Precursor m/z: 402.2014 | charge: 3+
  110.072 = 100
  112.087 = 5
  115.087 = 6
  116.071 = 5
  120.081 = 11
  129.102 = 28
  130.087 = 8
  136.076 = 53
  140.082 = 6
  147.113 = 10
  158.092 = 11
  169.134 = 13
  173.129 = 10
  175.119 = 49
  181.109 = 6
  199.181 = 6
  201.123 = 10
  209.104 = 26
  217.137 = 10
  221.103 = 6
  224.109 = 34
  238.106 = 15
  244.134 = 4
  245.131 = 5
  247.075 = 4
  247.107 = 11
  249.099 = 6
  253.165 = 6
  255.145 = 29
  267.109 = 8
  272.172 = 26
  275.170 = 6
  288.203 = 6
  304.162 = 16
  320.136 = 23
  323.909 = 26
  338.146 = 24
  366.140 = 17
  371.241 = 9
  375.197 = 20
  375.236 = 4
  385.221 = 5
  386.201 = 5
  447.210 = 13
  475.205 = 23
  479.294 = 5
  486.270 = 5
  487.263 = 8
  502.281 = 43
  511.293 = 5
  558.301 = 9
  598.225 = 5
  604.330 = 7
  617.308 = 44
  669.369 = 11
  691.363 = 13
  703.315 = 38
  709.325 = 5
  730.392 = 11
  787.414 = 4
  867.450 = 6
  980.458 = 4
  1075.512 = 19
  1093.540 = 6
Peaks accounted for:
  175.12 y1
  272.17 y2
  371.24 y3
  502.28 y4
  617.31 y5
  730.39 y6
  867.45 y7
  209.10 b2
  338.15 b3
  475.21 b4
  238.11 b4++
  703.32 b6
  158.09 y1-NH3
  255.15 y2-NH3
  320.14 b3-H2O
  181.11 a2
  447.21 a4
  247.08 DM internal
  249.10 EH-H2O internal
  267.11 EH internal
  110.07 immonium H
  112.09 immonium R-NH3
Top hit: HAEHLDMVPR
Est. probability: 0.99
PTMs: none; Precursor neutral mass: 1203.582 Da

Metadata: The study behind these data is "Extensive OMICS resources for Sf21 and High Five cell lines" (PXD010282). Species in the dataset: Spodoptera frugiperda and Trichoplusia ni. Sample conditions: strain: Sf21; material: cells; extract: tryptic peptides, high pH reversed-phase prefractionated; method: MaxQuant Andromeda peak list, HCD FTMS. The proteins had been digested by trypsin. Note that fragments of known charge are reported as if singly charged.